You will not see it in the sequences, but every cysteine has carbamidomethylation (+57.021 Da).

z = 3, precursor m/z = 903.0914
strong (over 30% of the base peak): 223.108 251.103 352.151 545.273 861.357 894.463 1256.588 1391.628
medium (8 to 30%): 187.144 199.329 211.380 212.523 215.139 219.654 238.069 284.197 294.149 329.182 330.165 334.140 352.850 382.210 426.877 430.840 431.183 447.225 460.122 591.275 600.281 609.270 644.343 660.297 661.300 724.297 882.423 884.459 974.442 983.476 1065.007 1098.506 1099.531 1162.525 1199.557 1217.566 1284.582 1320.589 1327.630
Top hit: SYTLDSKSTFSVAGTSTLHDWEM(+15.99)K [confident]
Chemical formula: C118H179N29O42S; Theoretical neutral mass: 2706.2483 Da; Precursor mass error: +1.5 ppm; Share of listed intensity explained: 71%; Bonds covered: 13 of 23; Source protein: Lipid/polyisoprenoid-binding YceI-like domain-containing protein (Fjoh_1780, A5FJ04); Location: 30-53; Measured neutral mass: 2706.252 Da; Order taken from the database: S1-Y2, L4-S8, F10-S11, G14-T15, S16-T17, W21-E22, M23-K24
Identified fragments:
294.149: y2 +M(+15.99)K
609.270: y4 +WE
724.297: y5 +D
861.357: y6 +H
431.183: y6²⁺
974.442: y7 +L
1162.525: y9 +ST
1320.589: y11 +GT
1391.628: y12 +A
251.103: b2 +SY
352.151: b3 +T
882.423: b8
983.476: b9 +T
1217.566: b11 +FS
545.273: y4-CH4SO
660.297: y5-CH4SO
1256.588: y11-CH4SO
1327.630: y12-CH4SO
334.140: b3-H2O
447.225: b4-H2O
1199.557: b11-H2O
600.281: b11-H2O²⁺
223.108: a2
187.144: internal TL-CO
215.139: internal TL
329.182: internal VAGT
330.165: internal TLD

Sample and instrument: The sample is from Flavobacterium johnsoniae UW101. Sample conditions: strain: UW101; extract: SDS-PAGE gel bands, trypsin digest. The protease here was trypsin. For these measurements the instrument was Orbitrap Fusion Lumos.